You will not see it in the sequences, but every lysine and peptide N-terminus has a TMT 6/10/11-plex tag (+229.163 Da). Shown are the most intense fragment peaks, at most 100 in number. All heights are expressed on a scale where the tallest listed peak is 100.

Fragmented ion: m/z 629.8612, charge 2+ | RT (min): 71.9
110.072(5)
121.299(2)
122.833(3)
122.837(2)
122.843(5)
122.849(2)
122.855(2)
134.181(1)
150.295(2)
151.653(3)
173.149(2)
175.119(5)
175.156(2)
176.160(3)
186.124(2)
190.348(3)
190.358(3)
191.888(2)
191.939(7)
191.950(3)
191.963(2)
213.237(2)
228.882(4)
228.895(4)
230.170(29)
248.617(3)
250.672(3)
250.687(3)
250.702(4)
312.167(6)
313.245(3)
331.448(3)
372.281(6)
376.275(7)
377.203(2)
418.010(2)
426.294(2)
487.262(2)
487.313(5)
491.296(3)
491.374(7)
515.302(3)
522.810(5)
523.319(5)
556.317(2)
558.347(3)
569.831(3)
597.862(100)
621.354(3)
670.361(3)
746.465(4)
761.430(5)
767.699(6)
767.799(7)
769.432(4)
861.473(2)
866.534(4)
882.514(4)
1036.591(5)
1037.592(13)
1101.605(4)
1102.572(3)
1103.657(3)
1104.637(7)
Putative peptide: M[Oxidation]IVGLGNPGR
Certainty: probable, 90%
Also possible: none found
PTMs: oxidation on M1
Chemical formula: C51[13C]4H96N15[15N]O15S
Error: +1.0 ppm
Matched intensity: 43%
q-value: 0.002
Taxon: Lacticaseibacillus rhamnosus
Residues whose order the peaks leave open: G4-G9
Fragment matches: y_1 (175.119), tag ion (230.170), y_3-NH3 (312.167), b_1 (377.203), b_2-CH4SO (426.294), precursor-CH4SO^2 (597.862), y_7 (670.361), y_8 (769.432), y_9 (882.514)

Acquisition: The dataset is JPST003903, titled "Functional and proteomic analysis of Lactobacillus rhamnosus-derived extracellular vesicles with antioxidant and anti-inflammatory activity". Material from Lacticaseibacillus rhamnosus was analysed. Recorded for this sample: strain: BS-Pro-8 (KCTC 15876BP); material: bacterial vesicles (extracellular vesicles and cell-derived vesicles, pooled); method: TMT 6-plex, nano-LC C18, Orbitrap Exploris 480; tmt channels: extracellular vesicles and cell-derived vesicles. Proteins were proteolysed with trypsin. Ion dissociation was performed by HCD.